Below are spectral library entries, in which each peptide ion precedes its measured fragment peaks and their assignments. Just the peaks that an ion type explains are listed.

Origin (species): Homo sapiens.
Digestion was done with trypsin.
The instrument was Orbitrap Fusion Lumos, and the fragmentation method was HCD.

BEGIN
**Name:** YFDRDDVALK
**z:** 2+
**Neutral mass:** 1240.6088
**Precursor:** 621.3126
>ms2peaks
120.081 (40) = immonium F
129.102 (288) = y1-18
130.086 (270) = y1-17
136.076 (174) = immonium Y
147.113 (482) = y1
171.113 (15) = int. VA
242.186 (50) = y2-18
243.170 (15) = y2-17
260.197 (287) = y2
283.144 (79) = a2
311.139 (18) = b2
331.234 (110) = y3
387.163 (17) = int. DRD
406.664 (57) = b6(2+)
408.732 (52) = y7(2+)
430.303 (131) = y4
456.199 (33) = b7(2+)
539.780 (25) = y9(2+)
545.330 (26) = y5
582.267 (25) = b4
612.306 (16) = p-18(2+)
612.801 (30) = p-17(2+)
697.294 (65) = b5
795.296 (21) = b6-17
812.321 (605) = b6
883.396 (17) = a7
911.389 (382) = b7
914.459 (22) = y8-17
931.484 (41) = y8
954.431 (226) = a8
965.402 (19) = b8-17
982.427 (999) = b8
1067.515 (345) = a9
1078.552 (30) = y9
1095.510 (409) = b9
END
Probability: 99%

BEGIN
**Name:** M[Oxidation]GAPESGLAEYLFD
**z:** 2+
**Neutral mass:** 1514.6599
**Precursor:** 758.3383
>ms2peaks
136.076 (743) = immonium Y
201.087 (132) = int. AE
205.064 (260) = b2
212.103 (46) = b3-64
227.103 (89) = int. PE
233.165 (216) = int. LF-28
248.106 (47) = a3
249.160 (109) = int. YL-28
261.160 (151) = int. LF
276.101 (302) = b3
277.155 (100) = int. YL
281.113 (999) = y2
293.113 (76) = int. EY
314.135 (84) = int. PES
364.150 (147) = int. AEY
371.156 (34) = int. PESG
388.184 (57) = int. EYL-18
394.197 (62) = y3
406.197 (39) = int. EYL
477.234 (50) = int. LAEY
484.240 (125) = int. PESGL
502.197 (96) = b5
555.277 (139) = int. PESGLA
589.228 (45) = b6
628.239 (40) = b7-18
646.250 (109) = b7
695.336 (69) = b8-64
741.324 (80) = b8-18
766.373 (53) = b9-64
802.375 (36) = a9
812.364 (48) = b9-18
830.371 (276) = b9
895.415 (94) = b10-64
931.420 (46) = a10
941.402 (137) = b10-18
959.413 (901) = b10
1058.477 (99) = b11-64
1094.481 (72) = a11
1104.465 (103) = b11-18
1122.476 (491) = b11
1171.562 (51) = b12-64
1207.563 (39) = a12
1217.549 (42) = b12-18
1235.560 (125) = b12
END
Probability: 99%

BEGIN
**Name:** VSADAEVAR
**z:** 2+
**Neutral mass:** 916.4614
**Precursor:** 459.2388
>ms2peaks
102.055 (99) = immonium E
131.082 (111) = int. SA-28
158.092 (46) = y1-17
159.076 (199) = int. SA
159.113 (387) = a2
169.097 (210) = b2-18
173.092 (46) = int. AE-28
175.119 (264) = y1
187.071 (92) = int. AD
187.108 (272) = b2
201.087 (59) = int. AE
229.129 (57) = y2-17
240.133 (197) = b3-18
246.156 (69) = y2
258.145 (193) = b3
274.103 (97) = int. SAD
316.114 (64) = int. DAE
328.198 (49) = y3-17
345.225 (215) = y3
387.151 (57) = int. ADAE
474.267 (185) = y4
545.304 (751) = y5
660.331 (546) = y6
731.368 (747) = y7
800.390 (78) = y8-18
818.400 (999) = y8
END
Probability: 99%

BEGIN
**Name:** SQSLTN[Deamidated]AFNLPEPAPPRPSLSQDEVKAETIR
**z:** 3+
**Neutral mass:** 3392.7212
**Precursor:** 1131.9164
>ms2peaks
175.119 (29) = y1
216.098 (142) = b2
285.119 (88) = b3-18
303.130 (87) = b3
389.251 (22) = y3
398.204 (59) = b4-18
499.252 (25) = b5-18
517.262 (23) = b5
589.331 (26) = y5
614.279 (26) = b6-18
632.289 (27) = b6
685.316 (55) = b7-18
703.326 (37) = b7
816.494 (31) = y7
832.384 (35) = b8-18
850.395 (26) = b8
913.492 (23) = y16(2+)
913.994 (28) = y16(2+) iso1
945.537 (79) = y8
946.426 (22) = b9-18
947.416 (26) = b9-17
953.508 (28) = y17-17(2+)
962.019 (314) = y17(2+)
964.438 (35) = b9
1046.064 (344) = y19(2+)
1059.511 (47) = b10-18
1060.497 (27) = b10-17
1060.558 (36) = y9
1077.521 (146) = b10
1110.584 (33) = y20(2+)
1126.245 (46) = p-17(3+)
1150.106 (29) = y21-18(2+)
1150.603 (56) = y21-17(2+)
1159.112 (999) = y21(2+)
1215.653 (161) = y22(2+)
1216.154 (284) = y22(2+) iso1
1264.164 (27) = y23-17(2+)
1272.675 (243) = y23(2+)
1273.177 (424) = y23(2+) iso1
1337.698 (23) = y24-17(2+)
1346.209 (214) = y24(2+)
1346.711 (408) = y24(2+) iso1
1381.728 (145) = y25(2+)
1382.229 (293) = y25(2+) iso1
1430.734 (29) = y26-17(2+)
1439.241 (139) = y26(2+)
1439.743 (311) = y26(2+) iso1
1481.256 (31) = y27-17(2+)
1489.765 (170) = y27(2+)
1490.266 (413) = y27(2+) iso1
1546.308 (29) = y28(2+)
1546.808 (84) = y28(2+) iso1
1572.821 (35) = y14
1589.823 (78) = y29(2+)
1590.324 (239) = y29(2+) iso1
END
Probability: 99%

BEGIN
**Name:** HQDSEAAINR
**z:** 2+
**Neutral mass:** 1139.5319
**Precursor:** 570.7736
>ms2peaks
110.071 (872) = immonium H
112.087 (14) = immonium R-17
158.092 (13) = y1-17
175.119 (115) = y1
244.093 (21) = int. QD
248.114 (66) = b2-18
249.098 (225) = b2-17
266.125 (334) = b2
272.135 (66) = y2-17
288.119 (13) = int. SEA
289.162 (58) = y2
363.142 (54) = b3-18
381.152 (72) = b3
385.220 (20) = y3-17
402.246 (51) = y3
468.183 (14) = b4
473.284 (107) = y4
493.239 (126) = y9-18(2+)
502.244 (18) = y9(2+)
544.321 (210) = y5
561.769 (64) = p-18(2+)
579.216 (15) = b5-18
597.227 (32) = b5
668.264 (34) = b6
673.363 (80) = y6
739.301 (75) = b7
742.385 (16) = y7-18
760.395 (429) = y7
852.385 (29) = b8
857.412 (32) = y8-18
858.398 (55) = y8-17
875.422 (999) = y8
966.426 (15) = b9
985.470 (88) = y9-18
986.457 (159) = y9-17
1003.481 (780) = y9
END
Probability: 99%